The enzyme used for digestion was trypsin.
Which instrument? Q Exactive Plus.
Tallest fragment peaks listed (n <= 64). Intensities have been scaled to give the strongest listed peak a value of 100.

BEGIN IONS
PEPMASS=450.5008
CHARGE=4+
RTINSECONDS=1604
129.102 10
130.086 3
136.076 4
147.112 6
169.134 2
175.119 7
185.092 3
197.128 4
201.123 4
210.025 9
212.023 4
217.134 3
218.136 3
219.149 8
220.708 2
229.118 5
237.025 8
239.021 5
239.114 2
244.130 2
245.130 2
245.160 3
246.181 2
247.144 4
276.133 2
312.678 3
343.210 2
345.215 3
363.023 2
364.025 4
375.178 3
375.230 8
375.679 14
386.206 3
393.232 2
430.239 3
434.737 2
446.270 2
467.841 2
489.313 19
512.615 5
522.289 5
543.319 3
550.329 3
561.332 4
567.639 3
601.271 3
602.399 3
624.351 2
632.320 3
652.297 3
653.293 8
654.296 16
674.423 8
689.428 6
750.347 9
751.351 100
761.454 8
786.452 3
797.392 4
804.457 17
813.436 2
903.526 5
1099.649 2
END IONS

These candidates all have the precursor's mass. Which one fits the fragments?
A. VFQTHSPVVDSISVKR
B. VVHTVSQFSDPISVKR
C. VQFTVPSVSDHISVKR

Answer: A
Matched fragment ions of the b and y series: 12 for A, 4 for B and 4 for C.

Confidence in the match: very high
Matched peaks: 175.119 -> y1 +R; 489.313 -> y4 +SVK; 245.160 -> y4^2; 602.399 -> y5 +I; 689.428 -> y6 +S; 345.215 -> y6^2; 804.457 -> y7 +D; 903.526 -> y8 +V; 1099.649 -> y10 +PV; 550.329 -> y10^2; 247.144 -> b2 +VF; 797.392 -> b7; 786.452 -> y7-H2O; 219.149 -> a2